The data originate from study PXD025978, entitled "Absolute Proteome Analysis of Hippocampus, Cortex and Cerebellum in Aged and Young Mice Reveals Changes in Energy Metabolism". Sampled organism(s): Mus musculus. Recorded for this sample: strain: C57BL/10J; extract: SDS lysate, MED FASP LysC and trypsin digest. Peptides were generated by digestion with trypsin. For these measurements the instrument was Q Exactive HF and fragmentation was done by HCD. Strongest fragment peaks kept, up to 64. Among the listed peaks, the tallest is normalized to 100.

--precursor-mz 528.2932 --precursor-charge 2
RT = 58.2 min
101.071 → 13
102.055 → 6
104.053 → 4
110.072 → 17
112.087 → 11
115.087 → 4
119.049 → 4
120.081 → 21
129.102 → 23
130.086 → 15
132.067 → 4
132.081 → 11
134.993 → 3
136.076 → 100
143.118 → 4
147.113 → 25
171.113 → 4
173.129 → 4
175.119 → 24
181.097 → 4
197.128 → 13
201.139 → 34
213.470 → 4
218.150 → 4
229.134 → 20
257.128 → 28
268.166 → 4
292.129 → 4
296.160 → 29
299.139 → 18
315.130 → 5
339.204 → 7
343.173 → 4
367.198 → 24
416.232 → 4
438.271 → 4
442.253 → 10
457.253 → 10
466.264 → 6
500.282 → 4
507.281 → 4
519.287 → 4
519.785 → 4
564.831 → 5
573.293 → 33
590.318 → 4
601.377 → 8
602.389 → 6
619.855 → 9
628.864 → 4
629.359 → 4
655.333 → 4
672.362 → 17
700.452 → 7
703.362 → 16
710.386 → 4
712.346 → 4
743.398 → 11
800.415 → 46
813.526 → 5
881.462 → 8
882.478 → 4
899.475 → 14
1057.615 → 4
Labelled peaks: 175.12 y1 +R; 590.32 y4 +MQR; 416.23 y7^2 +AAV; 296.16 b3 +[Gln->pyro-Glu]-QIA; 367.20 b4 +A; 466.26 b5 +V; 881.46 b8 +MQR; 442.25 y3-NH3; 573.29 y4-NH3; 672.36 y5-NH3; 743.40 y6-NH3; 197.13 a2; 268.17 a3; 339.20 a4; 438.27 a5; 519.29 p-H2O^2; 519.79 p-NH3^2; 101.07 Q immonium; 104.05 M immonium; 112.09 R-NH3 immonium
Assignment: [Gln->pyro-Glu]-QIAAVMQRR (prob. 99%)
PTMs: cyclisation to pyroglutamate on the N-terminus | Formula: C44H78N16O12S | Monoisotopic mass: 1054.5706 Da | Explained intensity: 30% | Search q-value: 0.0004 | Observed mass: 1054.572 Da